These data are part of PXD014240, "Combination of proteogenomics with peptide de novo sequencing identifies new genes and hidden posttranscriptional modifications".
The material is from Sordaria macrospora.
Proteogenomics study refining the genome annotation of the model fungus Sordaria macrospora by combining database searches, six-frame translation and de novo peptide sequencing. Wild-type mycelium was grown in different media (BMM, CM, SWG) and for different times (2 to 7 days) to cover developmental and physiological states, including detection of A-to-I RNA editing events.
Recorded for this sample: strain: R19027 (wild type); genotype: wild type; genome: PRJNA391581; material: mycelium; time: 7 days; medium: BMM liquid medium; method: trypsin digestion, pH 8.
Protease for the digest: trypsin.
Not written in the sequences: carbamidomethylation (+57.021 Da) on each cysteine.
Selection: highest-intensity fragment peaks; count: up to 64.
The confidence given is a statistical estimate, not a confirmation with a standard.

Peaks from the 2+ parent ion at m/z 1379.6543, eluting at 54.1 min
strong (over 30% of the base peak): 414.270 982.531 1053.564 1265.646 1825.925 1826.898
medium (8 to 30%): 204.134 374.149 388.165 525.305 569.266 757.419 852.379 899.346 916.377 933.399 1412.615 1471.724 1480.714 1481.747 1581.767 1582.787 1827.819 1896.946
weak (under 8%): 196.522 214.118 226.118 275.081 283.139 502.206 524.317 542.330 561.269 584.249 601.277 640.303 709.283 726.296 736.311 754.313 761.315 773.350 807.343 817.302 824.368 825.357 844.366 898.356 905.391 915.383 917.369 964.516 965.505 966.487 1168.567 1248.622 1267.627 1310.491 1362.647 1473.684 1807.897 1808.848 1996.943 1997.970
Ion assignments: {"y(2) +GK": 204.134, "y(4) +PL": 414.270, "y(5) +Q": 542.330, "y(7) +SQ": 757.419, "y(9) +PQ": 982.531, "y(10) +A": 1053.564, "y(12) +PD": 1265.646, "y(15) +TTN": 1581.767, "y(17) +PF": 1825.925, "y(18) +A": 1896.946, "y(19) +T": 1997.970, "b(2) +VN": 214.118, "b(3) +C": 374.149, "b(5) +LN": 601.277, "b(6) +C": 761.315, "b(8) +TA": 933.399, "y(5)-NH3": 525.305, "y(9)-H2O": 964.516, "y(9)-NH3": 965.505, "y(12)-NH3": 1248.622, "y(13)-NH3": 1362.647, "y(17)-H2O": 1807.897, "b(5)-NH3": 584.249, "b(8)-H2O": 915.383, "a(8)": 905.391, "int PQ": 226.118, "int NC": 275.081, "int NCL": 388.165, "int NCLN": 502.206, "int PFTTN": 561.269, "int PQSQQ": 569.266}
Proposed sequence: VNCLNCTAPFTTNPDAPQSQQPLGK (99%)
Modified residues: only the fixed ones
Calculated mass: 2757.2850 Da
Mass error: +3.3 ppm
Share of listed intensity explained: 63%
Measured neutral mass: 2757.294 Da